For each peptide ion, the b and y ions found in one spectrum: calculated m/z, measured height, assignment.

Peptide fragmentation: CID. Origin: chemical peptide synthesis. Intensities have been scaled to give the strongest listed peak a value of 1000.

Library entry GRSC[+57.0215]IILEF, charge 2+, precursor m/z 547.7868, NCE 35
166.086 <114> "y1"
214.130 <9> "b2"
231.100 <59> "b4^2"
295.129 <139> "y2"
301.162 <2> "b3"
344.184 <12> "b6^2"
400.726 <110> "b7^2"
408.213 <268> "y3"
461.193 <23> "b4"
465.247 <1000> "b8^2"
519.276 <62> "y8^2"
521.297 <86> "y4"
574.277 <102> "b5"
634.381 <11> "y5"
687.361 <328> "b6"
794.412 <3> "y6"
800.445 <464> "b7"
881.444 <14> "y7"
929.487 <401> "b8"

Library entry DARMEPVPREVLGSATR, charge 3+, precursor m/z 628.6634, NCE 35
175.119 <4> "y1"
187.071 <144> "b2"
246.132 <86> "y5^2"
276.167 <49> "y2"
302.131 <23> "b5^2"
343.172 <86> "b3"
347.204 <19> "y3"
352.208 <14> "y7^2"
400.192 <64> "b7^2"
434.236 <50> "y4"
448.718 <47> "b8^2"
474.213 <390> "b4"
491.257 <209> "y5"
543.307 <305> "y10^2"
603.255 <755> "b5"
604.341 <477> "y6"
640.824 <87> "b11^2"
641.367 <1000> "y12^2"
697.366 <180> "b12^2"
700.308 <104> "b6"
703.410 <199> "y7"
705.889 <122> "y13^2"
769.393 <174> "b14^2"
771.409 <791> "y14^2"
799.377 <279> "b7"
804.912 <191> "b15^2"
832.452 <212> "y8"
849.459 <64> "y15^2"
855.436 <223> "b16^2"
896.429 <40> "b8"
988.553 <9> "y9"
1052.531 <15> "b9"
1085.606 <9> "y10"
1181.573 <1> "b10"
1184.675 <1> "y11"
1280.642 <2> "b11"
1410.770 <1> "y13"

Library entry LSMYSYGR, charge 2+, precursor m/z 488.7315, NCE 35
175.119 <29> "y1"
201.123 <278> "b2"
232.140 <59> "y2"
323.153 <6> "y5^2"
332.164 <75> "b3"
388.673 <491> "y6^2"
395.204 <190> "y3"
432.189 <51> "y7^2"
482.236 <562> "y4"
495.227 <27> "b4"
582.259 <43> "b5"
645.299 <844> "y5"
745.323 <23> "b6"
776.340 <1000> "y6"
802.344 <11> "b7"
863.372 <243> "y7"

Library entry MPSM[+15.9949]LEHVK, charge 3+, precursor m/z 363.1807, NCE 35
147.113 <10> "y1"
192.124 <3> "y3^2"
229.101 <5> "b2"
246.181 <5> "y2"
313.187 <8> "y5^2"
383.240 <10> "y3"
386.705 <5> "y6^2"
421.680 <13> "b7^2"
430.221 <38> "y7^2"
463.168 <25> "b4"
471.215 <7> "b8^2"
478.747 <1000> "y8^2"
512.283 <6> "y4"
576.252 <4> "b5"
625.367 <5> "y5"
705.295 <1> "b6"
772.402 <3> "y6"
842.354 <2> "b7"
859.434 <2> "y7"

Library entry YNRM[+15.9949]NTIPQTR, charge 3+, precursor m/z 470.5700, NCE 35
175.119 <7> "y1"
251.143 <150> "y4^2"
276.167 <8> "y2"
278.114 <11> "b2"
291.129 <2> "b4^2"
307.685 <8> "y5^2"
348.150 <7> "b5^2"
358.208 <2> "y6^2"
398.674 <87> "b6^2"
404.225 <14> "y3"
434.215 <6> "b3"
455.216 <772> "b7^2"
501.278 <1000> "y4"
566.798 <13> "y9^2"
567.772 <11> "b9^2"
581.250 <6> "b4"
614.362 <47> "y5"
618.296 <4> "b10^2"
623.820 <7> "y10^2"
695.293 <11> "b5"
715.410 <6> "y6"
796.341 <19> "b6"
829.453 <1> "y7"
909.425 <41> "b7"

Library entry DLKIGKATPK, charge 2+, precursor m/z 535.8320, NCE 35
229.118 <27> "b2"
244.166 <164> "y2"
264.163 <3> "b5^2"
272.676 <5> "y5^2"
301.187 <19> "y6^2"
328.211 <6> "b6^2"
345.213 <60> "y3"
357.213 <99> "b3"
363.729 <8> "b7^2"
416.250 <45> "y4"
421.777 <701> "y8^2"
462.779 <73> "b9^2"
470.297 <526> "b4"
478.319 <1000> "y9^2"
527.319 <890> "b5"
544.345 <41> "y5"
601.367 <746> "y6"
655.414 <54> "b6"
714.451 <932> "y7"
726.451 <44> "b7"
827.499 <264> "b8"
842.546 <138> "y8"
924.551 <54> "b9"
955.630 <1> "y9"

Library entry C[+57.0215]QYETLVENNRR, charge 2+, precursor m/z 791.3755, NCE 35
289.096 <327> "b2"
331.220 <62> "y2"
394.212 <75> "y6^2"
445.263 <201> "y3"
452.160 <630> "b3"
501.278 <1000> "y8^2"
559.306 <705> "y4"
565.799 <69> "y9^2"
581.202 <525> "b4"
647.331 <404> "y10^2"
682.250 <205> "b5"
688.349 <121> "y5"
704.320 <308> "b11^2"
711.360 <199> "y11^2"
795.334 <28> "b6"
894.403 <228> "b7"
900.501 <53> "y7"
1001.549 <191> "y8"
1023.445 <110> "b8"
1137.488 <27> "b9"
1251.531 <31> "b10"
1293.655 <42> "y10"
1407.632 <258> "b11"

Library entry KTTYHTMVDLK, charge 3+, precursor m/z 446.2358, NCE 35
147.113 <30> "y1"
166.102 <1> "b3^2"
188.116 <1> "y3^2"
230.150 <4> "b2"
260.197 <560> "y2"
303.170 <3> "y5^2"
316.164 <29> "b5^2"
331.198 <7> "b3"
353.694 <19> "y6^2"
366.687 <21> "b6^2"
375.224 <11> "y3"
422.223 <11> "y7^2"
432.208 <23> "b7^2"
474.292 <26> "y4"
481.742 <18> "b8^2"
494.261 <9> "b4"
503.755 <7> "y8^2"
539.255 <1000> "b9^2"
554.279 <31> "y9^2"
595.797 <97> "b10^2"
604.803 <231> "y10^2"
605.333 <231> "y5"
631.320 <16> "b5"
706.380 <30> "y6"
732.367 <5> "b6"
843.439 <2> "y7"
863.408 <1> "b7"
962.476 <3> "b8"
1006.503 <1> "y8"
1077.503 <1> "b9"

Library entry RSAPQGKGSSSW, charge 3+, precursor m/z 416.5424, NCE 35
158.092 <1> "b3^2"
205.097 <274> "y1"
244.140 <9> "b2"
270.648 <63> "b5^2"
292.129 <26> "y2"
299.159 <7> "b6^2"
315.178 <74> "b3"
326.158 <2> "y6^2"
354.669 <11> "y7^2"
363.206 <14> "b7^2"
379.161 <12> "y3"
391.717 <4> "b8^2"
412.230 <2> "b4"
418.698 <1> "y8^2"
435.233 <28> "b9^2"
466.193 <2> "y4"
467.225 <11> "y9^2"
478.749 <84> "b10^2"
502.743 <4> "y10^2"
522.265 <1000> "b11^2"
523.215 <486> "y5"
540.289 <52> "b5"
546.259 <1> "y11^2"
597.310 <11> "b6"
651.310 <4> "y6"
708.331 <55> "y7"
725.405 <1> "b7"
782.427 <1> "b8"
836.390 <1> "y8"
956.491 <1> "b10"